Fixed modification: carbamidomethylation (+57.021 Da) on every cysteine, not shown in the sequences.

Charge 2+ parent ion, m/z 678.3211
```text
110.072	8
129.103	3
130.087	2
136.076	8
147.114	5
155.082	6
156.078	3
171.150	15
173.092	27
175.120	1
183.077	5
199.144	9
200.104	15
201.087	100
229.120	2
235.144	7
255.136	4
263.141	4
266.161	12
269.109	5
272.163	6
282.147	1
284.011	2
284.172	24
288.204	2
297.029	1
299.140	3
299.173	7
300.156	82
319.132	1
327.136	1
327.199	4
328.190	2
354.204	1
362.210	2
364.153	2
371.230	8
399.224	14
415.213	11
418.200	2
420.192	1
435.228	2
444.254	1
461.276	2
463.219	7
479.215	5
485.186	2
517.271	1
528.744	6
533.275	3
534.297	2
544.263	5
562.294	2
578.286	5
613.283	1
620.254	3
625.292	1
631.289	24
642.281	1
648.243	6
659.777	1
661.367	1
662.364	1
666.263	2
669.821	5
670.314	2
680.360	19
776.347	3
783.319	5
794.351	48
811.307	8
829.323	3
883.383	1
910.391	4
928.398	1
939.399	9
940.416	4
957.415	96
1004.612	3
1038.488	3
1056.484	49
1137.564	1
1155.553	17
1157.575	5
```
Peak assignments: [(147.114, "y1 +K"), (284.172, "y2 +H"), (415.213, "y3 +M"), (631.289, "y5 +SE"), (794.351, "y6 +Y"), (957.415, "y7 +Y"), (479.215, "y7^2"), (1056.484, "y8 +V"), (528.744, "y8^2"), (1155.553, "y9 +V"), (578.286, "y9^2"), (201.087, "b2 +AQ[Deamidated]"), (300.156, "b3 +V"), (399.224, "b4 +V"), (562.294, "b5 +Y"), (129.103, "y1-H2O"), (130.087, "y1-NH3"), (266.161, "y2-H2O"), (613.283, "y5-H2O"), (776.347, "y6-H2O"), (939.399, "y7-H2O"), (183.077, "b2-H2O"), (282.147, "b3-H2O"), (173.092, "a2"), (272.163, "a3"), (371.230, "a4"), (534.297, "a5"), (171.150, "int(VV-CO)"), (199.144, "int(VV)"), (229.120, "int(Q[Deamidated]V)"), (235.144, "int(VY-CO)"), (263.141, "int(VY)"), (269.109, "int(MH)"), (299.140, "int(YY-CO)"), (327.136, "int(YY)"), (328.190, "int(Q[Deamidated]VV)"), (362.210, "int(VVY)"), (485.186, "int(SEMH)"), (110.072, "immonium H"), (136.076, "immonium Y")]
Top hit: AQ[Deamidated]VVYYSEMHK
Probability: 99%
Not ruled out: nothing close
Calculated mass: 1354.6227 Da; Backbone bonds with an ion: 8 of 10; From protein: Bridging integrator 3 (BIN3, Q9NQY0); Organism: Homo sapiens

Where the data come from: Sample origin: Homo sapiens. Protease for the digest: trypsin. Fragmented using HCD.